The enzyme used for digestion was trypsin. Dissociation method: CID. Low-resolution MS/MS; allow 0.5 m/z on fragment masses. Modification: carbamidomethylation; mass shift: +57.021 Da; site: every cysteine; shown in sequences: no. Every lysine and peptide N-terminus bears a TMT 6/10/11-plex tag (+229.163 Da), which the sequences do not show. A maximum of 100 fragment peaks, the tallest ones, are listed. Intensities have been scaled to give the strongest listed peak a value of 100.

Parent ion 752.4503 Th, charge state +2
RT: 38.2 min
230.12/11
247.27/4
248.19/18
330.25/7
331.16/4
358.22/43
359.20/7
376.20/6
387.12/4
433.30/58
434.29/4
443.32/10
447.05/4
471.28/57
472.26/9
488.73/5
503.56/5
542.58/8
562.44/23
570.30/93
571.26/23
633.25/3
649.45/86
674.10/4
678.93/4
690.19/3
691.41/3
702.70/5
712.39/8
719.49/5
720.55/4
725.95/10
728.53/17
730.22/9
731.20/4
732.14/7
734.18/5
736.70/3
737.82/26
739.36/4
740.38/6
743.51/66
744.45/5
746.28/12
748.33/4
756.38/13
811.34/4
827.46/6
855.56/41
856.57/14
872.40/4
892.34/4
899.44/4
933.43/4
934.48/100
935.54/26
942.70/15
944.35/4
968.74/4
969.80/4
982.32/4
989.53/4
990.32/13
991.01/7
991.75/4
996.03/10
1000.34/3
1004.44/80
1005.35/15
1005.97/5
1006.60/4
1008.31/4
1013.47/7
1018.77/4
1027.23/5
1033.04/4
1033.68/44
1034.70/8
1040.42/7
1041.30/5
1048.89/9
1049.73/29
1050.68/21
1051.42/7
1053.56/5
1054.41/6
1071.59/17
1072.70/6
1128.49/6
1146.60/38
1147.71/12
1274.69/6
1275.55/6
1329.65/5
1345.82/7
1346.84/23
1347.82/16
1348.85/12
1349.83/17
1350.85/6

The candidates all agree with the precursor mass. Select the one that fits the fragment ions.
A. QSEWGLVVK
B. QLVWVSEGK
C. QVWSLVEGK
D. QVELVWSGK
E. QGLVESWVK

(B)
The b and y ions that match come to 5 for A, 16 for B, 10 for C, 6 for D and 7 for E.

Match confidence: 0.99
Explained peaks:
m/z 376.20: y1 +K
m/z 433.30: y2 +G
m/z 562.44: y3 +E
m/z 649.45: y4 +S
m/z 748.33: y5 +V
m/z 934.48: y6 +W
m/z 1033.68: y7 +V
m/z 1146.60: y8 +L
m/z 358.22: b1 +Q
m/z 471.28: b2 +L
m/z 570.30: b3 +V
m/z 756.38: b4 +W
m/z 855.56: b5 +V
m/z 942.70: b6 +S
m/z 1071.59: b7 +E
m/z 739.36: b4-NH3
m/z 1053.56: b7-H2O
m/z 330.25: a1
m/z 443.32: a2
m/z 728.53: a4
m/z 743.51: precursor-H2O^2+
m/z 434.29: y2 isotope
m/z 472.26: b2 isotope
m/z 571.26: b3 isotope
m/z 856.57: b5 isotope
m/z 935.54: y6 isotope
m/z 1034.70: y7 isotope
m/z 1072.70: b7 isotope
m/z 1147.71: y8 isotope